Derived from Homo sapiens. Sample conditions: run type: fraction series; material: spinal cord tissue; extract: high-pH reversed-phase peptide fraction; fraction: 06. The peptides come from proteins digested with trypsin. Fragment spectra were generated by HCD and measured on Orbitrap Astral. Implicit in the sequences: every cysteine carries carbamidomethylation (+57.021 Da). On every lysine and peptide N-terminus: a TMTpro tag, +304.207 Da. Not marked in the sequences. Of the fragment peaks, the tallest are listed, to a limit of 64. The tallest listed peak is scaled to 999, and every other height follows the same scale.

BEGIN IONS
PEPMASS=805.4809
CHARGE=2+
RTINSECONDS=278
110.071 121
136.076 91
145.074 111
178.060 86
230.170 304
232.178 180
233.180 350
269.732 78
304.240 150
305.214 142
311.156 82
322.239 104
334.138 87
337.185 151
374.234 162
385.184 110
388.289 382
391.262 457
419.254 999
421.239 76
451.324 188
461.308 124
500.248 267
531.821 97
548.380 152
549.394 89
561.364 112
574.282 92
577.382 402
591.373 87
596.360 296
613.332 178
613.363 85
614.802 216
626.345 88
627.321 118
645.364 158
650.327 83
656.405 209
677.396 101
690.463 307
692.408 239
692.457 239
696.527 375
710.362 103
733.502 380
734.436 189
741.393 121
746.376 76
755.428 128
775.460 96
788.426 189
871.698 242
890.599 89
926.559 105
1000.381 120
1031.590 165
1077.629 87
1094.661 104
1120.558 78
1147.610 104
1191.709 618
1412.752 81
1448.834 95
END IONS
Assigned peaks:
| m/z | ion |
|---|---|
| 136.08 | imm(Y) |
| 305.21 | cleaved tag |
| 337.19 | int. PPAA |
| 391.26 | a1 |
| 419.25 | b1 |
| 451.32 | y1 |
| 500.25 | int. PPAAY |
| 596.36 | y8²⁺ |
| 613.33 | int. PPAAYI |
| 613.36 | b3 |
| 692.46 | y3 |
| 755.43 | b5 |
| 926.56 | y5 |
| 1031.59 | b7 |
| 1077.63 | y7-NH3 |
| 1094.66 | y7 |
| 1191.71 | y8 |
ID: NPPAAYIQK
Match confidence: 99%
Modifications: only the fixed ones | Chemical formula: C62[13C]14H122N14[15N]4O19 | Monoisotopic mass: 1608.9485 Da | Matched intensity: 37% | Bond coverage: 8 of 8